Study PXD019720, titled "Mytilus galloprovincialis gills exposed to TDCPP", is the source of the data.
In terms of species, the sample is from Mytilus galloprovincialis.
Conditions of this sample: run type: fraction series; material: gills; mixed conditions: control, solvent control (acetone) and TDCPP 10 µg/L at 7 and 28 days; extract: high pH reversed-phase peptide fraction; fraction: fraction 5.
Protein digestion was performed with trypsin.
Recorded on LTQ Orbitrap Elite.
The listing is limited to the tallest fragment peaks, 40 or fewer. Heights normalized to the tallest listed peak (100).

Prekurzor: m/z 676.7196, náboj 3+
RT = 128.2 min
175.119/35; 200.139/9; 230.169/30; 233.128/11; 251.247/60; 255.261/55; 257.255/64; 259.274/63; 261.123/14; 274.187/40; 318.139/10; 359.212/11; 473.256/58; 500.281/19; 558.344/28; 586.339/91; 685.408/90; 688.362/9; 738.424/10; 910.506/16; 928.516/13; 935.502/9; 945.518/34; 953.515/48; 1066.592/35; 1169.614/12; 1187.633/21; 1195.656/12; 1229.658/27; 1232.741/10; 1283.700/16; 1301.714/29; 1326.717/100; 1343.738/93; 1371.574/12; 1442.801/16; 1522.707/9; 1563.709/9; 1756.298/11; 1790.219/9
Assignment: [TMT6plex]-ENIVPYISQVRPEVR
ID confidence: secure, 99%
Formula: C88[13C]4H151N24[15N]O26
Calculated monoisotopic mass: 2027.1367 Da
Mass error: +0.2 ppm
Protein match: Uncharacterized protein (MGAL_10B024005, A0A8B6BG88)
Position in protein: 104-118
Taxon: Mytilus galloprovincialis
Measured neutral mass: 2027.137 Da
Order not shown by the fragments: P5-Y6, I7-R11, P12-E13
Fragment annotation: {"y11-NH3": 1326.72, "y11": 1343.74, "b3": 586.34, "b4": 685.41, "b2": 473.26, "y8-NH3": 953.52, "y2": 274.19, "y9-NH3": 1066.59, "y1": 175.12, "b6": 945.52, "tag ion": 230.17, "a3": 558.34, "y10-NH3": 1229.66, "y4": 500.28, "y12": 1442.80, "internal-PY": 261.12, "b1": 359.21, "internal-PY-CO": 233.13, "y6-NH3": 738.42, "internal-PYISQV": 688.36}